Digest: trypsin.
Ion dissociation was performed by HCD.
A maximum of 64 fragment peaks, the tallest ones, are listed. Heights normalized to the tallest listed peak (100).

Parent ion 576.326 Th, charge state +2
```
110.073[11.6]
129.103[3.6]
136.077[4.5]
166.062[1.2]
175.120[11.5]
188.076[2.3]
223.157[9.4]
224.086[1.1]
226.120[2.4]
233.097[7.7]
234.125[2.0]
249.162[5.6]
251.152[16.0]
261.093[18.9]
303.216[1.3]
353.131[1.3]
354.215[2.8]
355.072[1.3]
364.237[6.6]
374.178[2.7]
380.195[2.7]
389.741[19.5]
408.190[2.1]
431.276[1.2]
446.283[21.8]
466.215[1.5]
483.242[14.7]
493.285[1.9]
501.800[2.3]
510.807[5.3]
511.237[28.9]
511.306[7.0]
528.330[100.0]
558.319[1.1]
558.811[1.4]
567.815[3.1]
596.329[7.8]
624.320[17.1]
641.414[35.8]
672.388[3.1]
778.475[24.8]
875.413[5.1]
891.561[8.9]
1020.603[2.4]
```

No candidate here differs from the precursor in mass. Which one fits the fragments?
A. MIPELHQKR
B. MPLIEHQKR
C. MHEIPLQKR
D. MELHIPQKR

Option: D; peptide: MELHIPQKR. Tally of matched b and y ions: 5 for A, 5 for B, 7 for C and 15 for D.

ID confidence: 0.99
Explained peaks:
175.120: y(1)
303.216: y(2)
431.276: y(3)
528.330: y(4)
641.414: y(5)
778.475: y(6)
389.741: y(6)++
891.561: y(7)
446.283: y(7)++
1020.603: y(8)
510.807: y(8)++
261.093: b(2)
374.178: b(3)
511.237: b(4)
624.320: b(5)
511.306: y(4)-NH3
501.800: y(8)-H2O++
233.097: a(2)
483.242: a(4)
596.329: a(5)
567.815: precursor-NH3++
223.157: internal LH-CO
226.120: internal PQ
251.152: internal LH
354.215: internal PQK
364.237: internal LHI
380.195: internal ELH
110.073: Imm-H